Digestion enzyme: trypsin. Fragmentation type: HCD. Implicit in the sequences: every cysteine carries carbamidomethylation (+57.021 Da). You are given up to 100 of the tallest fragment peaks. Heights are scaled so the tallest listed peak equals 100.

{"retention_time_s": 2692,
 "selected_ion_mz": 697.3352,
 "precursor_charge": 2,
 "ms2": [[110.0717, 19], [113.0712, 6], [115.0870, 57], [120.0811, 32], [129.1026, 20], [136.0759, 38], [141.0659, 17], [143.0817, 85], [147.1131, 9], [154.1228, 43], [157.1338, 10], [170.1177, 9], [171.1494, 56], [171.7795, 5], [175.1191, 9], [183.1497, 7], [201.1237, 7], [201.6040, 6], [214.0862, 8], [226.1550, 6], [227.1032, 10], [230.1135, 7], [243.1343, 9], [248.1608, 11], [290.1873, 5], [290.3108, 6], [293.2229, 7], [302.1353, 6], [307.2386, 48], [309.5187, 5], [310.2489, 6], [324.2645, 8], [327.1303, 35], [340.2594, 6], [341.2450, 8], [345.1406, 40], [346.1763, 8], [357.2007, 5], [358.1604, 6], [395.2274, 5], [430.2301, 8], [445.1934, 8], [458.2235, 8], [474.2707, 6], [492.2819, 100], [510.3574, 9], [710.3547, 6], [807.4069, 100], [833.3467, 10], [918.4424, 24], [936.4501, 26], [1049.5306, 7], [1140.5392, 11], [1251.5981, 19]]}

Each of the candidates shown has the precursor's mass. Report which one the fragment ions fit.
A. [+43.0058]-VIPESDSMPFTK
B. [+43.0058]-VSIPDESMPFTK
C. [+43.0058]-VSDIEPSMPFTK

The answer is C, [+43.0058]-VSDIEPSMPFTK.

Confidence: fairly high
Annotation: y7 at 807.4069, y4 at 492.2819, b1 at 143.0817, a1 at 115.0870, b3 at 345.1406, b3-H2O at 327.1303, imm F at 120.0811, y8 at 936.4501, y8-H2O at 918.4424, y1-H2O at 129.1026, y11 at 1251.5981, y2 at 248.1608, internal EP at 227.1032, internal IE at 243.1343, y1 at 147.1131, a4 at 430.2301, internal PFT at 346.1763, b4 at 458.2235, internal SDIE at 445.1934, b2 at 230.1135, y9 at 1049.5306, y4-H2O at 474.2707, y6 at 710.3547, internal DIE at 358.1604, y3 at 395.2274